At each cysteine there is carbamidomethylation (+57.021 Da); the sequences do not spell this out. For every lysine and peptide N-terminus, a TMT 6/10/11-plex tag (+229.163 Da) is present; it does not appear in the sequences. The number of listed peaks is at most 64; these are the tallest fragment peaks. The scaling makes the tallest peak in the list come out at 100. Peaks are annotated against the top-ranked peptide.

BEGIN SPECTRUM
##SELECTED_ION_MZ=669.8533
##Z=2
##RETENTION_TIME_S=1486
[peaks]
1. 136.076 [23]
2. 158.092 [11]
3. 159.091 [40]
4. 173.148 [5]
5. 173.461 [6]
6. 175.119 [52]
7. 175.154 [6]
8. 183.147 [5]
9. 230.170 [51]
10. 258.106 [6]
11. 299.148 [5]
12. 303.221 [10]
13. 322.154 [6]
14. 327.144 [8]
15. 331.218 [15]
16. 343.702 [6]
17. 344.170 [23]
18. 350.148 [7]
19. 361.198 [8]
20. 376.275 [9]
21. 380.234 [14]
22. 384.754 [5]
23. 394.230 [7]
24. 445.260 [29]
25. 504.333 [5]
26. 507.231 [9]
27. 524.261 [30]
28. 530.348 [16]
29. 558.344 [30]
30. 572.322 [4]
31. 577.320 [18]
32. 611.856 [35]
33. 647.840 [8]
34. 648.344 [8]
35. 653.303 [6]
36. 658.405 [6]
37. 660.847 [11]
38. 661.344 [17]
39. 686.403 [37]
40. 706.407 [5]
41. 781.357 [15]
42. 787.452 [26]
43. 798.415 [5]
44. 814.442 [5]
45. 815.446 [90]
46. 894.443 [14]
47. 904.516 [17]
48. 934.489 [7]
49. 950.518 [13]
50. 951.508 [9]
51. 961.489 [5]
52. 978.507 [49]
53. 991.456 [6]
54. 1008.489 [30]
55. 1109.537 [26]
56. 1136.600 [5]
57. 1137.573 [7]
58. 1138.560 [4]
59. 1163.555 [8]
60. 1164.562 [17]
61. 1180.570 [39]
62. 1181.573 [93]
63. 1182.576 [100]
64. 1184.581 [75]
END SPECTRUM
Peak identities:
136.076  Imm-Y
158.092  y1-NH3
159.091  Imm-W
175.119  y1
230.170  cleaved tag
258.106  int(QE)
303.221  a1
322.154  int(YW-CO)
331.218  b1
344.170  y2-NH3
350.148  int(YW)
361.198  y2
445.260  b2
507.231  y3-NH3
524.261  y3
530.348  a3
558.344  b3
653.303  y4
658.405  a4
660.847  prec-H2O(2+)
661.344  prec-NH3(2+)
686.403  b4
781.357  y5
787.452  a5
798.415  b5-NH3
815.446  b5
894.443  y6
950.518  a6
961.489  b6-NH3
978.507  b6
991.456  y7-NH3
1008.489  y7
Likeliest peptide: TNIQEYWR (0.99)
Molecular formula: C58[13C]4H92N15[15N]O17 | Theoretical neutral mass: 1337.6931 Da | Error: -0.8 ppm | Explained intensity: 55% | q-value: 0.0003 | Measured neutral mass: 1337.692 Da | Stretches of unproven order: none

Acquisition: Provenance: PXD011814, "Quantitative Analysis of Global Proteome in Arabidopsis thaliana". Species sampled: Arabidopsis thaliana. Sample conditions: material: seedling. Cleaved with trypsin. Measured on Q Exactive (HCD).